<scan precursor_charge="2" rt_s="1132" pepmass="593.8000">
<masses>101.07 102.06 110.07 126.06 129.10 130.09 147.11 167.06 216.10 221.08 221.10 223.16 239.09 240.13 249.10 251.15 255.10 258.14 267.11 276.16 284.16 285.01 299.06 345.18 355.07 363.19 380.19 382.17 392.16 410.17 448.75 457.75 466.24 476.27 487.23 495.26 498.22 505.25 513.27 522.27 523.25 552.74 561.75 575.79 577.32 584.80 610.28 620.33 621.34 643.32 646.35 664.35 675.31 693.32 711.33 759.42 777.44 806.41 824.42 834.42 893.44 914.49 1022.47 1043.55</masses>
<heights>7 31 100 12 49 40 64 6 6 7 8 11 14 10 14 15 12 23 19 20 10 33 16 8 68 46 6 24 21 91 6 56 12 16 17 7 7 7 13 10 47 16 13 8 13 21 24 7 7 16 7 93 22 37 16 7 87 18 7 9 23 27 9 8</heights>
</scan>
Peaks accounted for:
| m/z | ion |
|---|---|
| 147.11 | y1 +K |
| 276.16 | y2 +E |
| 363.19 | y3 +S |
| 476.27 | y4 +L |
| 577.32 | y5 +T |
| 664.35 | y6 +S |
| 777.44 | y7 +L |
| 914.49 | y8 +H |
| 457.75 | y8^2 |
| 522.27 | y9^2 +E |
| 410.17 | b3 +[Acetyl]-TEH |
| 523.25 | b4 +L |
| 610.28 | b5 +S |
| 711.33 | b6 +T |
| 824.42 | b7 +L |
| 129.10 | y1-H2O |
| 130.09 | y1-NH3 |
| 258.14 | y2-H2O |
| 345.18 | y3-H2O |
| 759.42 | y7-H2O |
| 448.75 | y8-H2O^2 |
| 513.27 | y9-H2O^2 |
| 255.10 | b2-H2O |
| 392.16 | b3-H2O |
| 693.32 | b6-H2O |
| 806.41 | b7-H2O |
| 893.44 | b8-H2O |
| 1022.47 | b9-H2O |
| 382.17 | a3 |
| 495.26 | a4 |
| 584.80 | prec-H2O^2 |
| 223.16 | int. HL-CO |
| 249.10 | int. EH-H2O |
| 251.15 | int. HL |
| 267.11 | int. EH |
| 380.19 | int. EHL |
| 102.06 | immonium E |
| 110.07 | immonium H |
Sequence: [Acetyl]-TEHLSTLSEK, confident
Precursor error: -1.9 ppm; Intensity explained: 76%; Precursor neutral mass: 1185.585 Da; Residues the ladder does not order: none

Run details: The origin of the sample is Homo sapiens. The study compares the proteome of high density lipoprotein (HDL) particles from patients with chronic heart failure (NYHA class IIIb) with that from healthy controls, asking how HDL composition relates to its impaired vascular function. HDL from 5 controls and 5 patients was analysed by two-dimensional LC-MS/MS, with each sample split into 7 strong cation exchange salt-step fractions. Recorded for this sample: material: high density lipoprotein (HDL) particles; clinical group: healthy control; fraction: SCX salt step 2 mM; method: 2D SCX/RP LC-MS/MS, Q Exactive. For these spectra the fragmentation method was HCD.